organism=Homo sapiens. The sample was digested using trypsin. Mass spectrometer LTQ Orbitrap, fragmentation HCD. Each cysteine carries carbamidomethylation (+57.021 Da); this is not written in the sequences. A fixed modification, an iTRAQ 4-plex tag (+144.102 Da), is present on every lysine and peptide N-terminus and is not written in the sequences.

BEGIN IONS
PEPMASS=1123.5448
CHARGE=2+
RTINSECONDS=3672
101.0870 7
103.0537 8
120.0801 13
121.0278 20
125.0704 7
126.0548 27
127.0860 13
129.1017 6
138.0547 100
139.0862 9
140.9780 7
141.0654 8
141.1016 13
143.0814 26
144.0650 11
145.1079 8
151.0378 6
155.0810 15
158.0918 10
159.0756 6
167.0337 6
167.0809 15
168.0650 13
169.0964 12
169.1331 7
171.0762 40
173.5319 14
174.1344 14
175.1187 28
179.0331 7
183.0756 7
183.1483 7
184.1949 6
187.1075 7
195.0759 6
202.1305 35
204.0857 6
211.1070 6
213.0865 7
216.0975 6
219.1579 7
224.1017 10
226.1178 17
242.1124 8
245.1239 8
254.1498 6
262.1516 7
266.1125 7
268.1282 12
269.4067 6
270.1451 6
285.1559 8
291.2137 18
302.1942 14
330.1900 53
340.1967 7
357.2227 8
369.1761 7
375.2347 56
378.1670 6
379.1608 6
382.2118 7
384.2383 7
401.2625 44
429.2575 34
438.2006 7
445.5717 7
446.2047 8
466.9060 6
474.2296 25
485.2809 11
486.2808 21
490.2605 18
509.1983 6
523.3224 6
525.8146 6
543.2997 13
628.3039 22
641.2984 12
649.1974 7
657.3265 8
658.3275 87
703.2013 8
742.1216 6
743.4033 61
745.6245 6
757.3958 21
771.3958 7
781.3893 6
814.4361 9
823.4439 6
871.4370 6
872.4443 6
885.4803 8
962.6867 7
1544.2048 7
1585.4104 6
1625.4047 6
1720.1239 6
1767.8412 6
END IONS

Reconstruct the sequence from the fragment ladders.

Neutral mass 2245.075 Da (precursor m/z 1123.5448, 2+).

y ions read from the C-terminal end; the starting point is water plus a proton (19.018):
y1 175.1187: +156.1009 = R
y2 262.1516: +87.0329 = S
y3 375.2347: +113.0831 = L/I
y4 490.2605: +115.0258 = D
y(n) 743.4033: +253.1428 = tentatively P + R, order unknown
y(n) 814.4361: +71.0328 = A
y(n) 885.4803: +71.0442 = A
From the last y ion to the intact peptide (MH+): 1360.60 = an unresolved gap

b series, read from the N-terminus, starting from a proton (1.007):
b1 202.1305: +201.1232 = G with the terminal +144.10
b2 330.1900: +128.0595 = Q
b3 429.2575: +99.0675 = V
b4 486.2808: +57.0233 = G
b5 543.2997: +57.0189 = G
b6 658.3275: +115.0278 = D
b7 757.3958: +99.0683 = V
b8 871.4370: +114.0412 = N

From b 871.4370, y 885.4803 and the neutral mass: 490.17 = an unresolved gap

Combined: GQVGGDVN<gap 490.17>AA<gap 253.1428>DLSR. These steps give only the mass of each gap. Mass does not tell L from I, so L stands for either.

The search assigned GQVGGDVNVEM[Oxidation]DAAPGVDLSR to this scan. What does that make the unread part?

Gap 490.17 -> VEM[Oxidation]D (490.173)
Gap 253.1428 -> PGV (253.143)
Calculated mass 2245.077 Da; observed 2245.075 Da.

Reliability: near certain
Peak annotations: 127.09 int. PG-CO, 141.10 int. AP-CO, 143.08 int. AA, 145.11 cleaved tag, 155.08 int. PG, 158.09 y1-NH3, 169.10 int. AP, 174.13 a1, 175.12 y1, 202.13 b1, 226.12 int. APG, 245.12 y2-NH3, 254.15 int. PGV, 262.15 y2, 285.16 int. QVG, 302.19 a2, 330.19 b2, 357.22 y3-H2O, 369.18 int. PGVD, 375.23 y3, 401.26 a3, 429.26 b3, 486.28 b4, 490.26 y4, 543.30 b5, 641.30 b6-NH3, 658.33 b6, 743.40 y7, 757.40 b7, 814.44 y8, 871.44 b8, 872.44 b8 isotope, 885.48 y9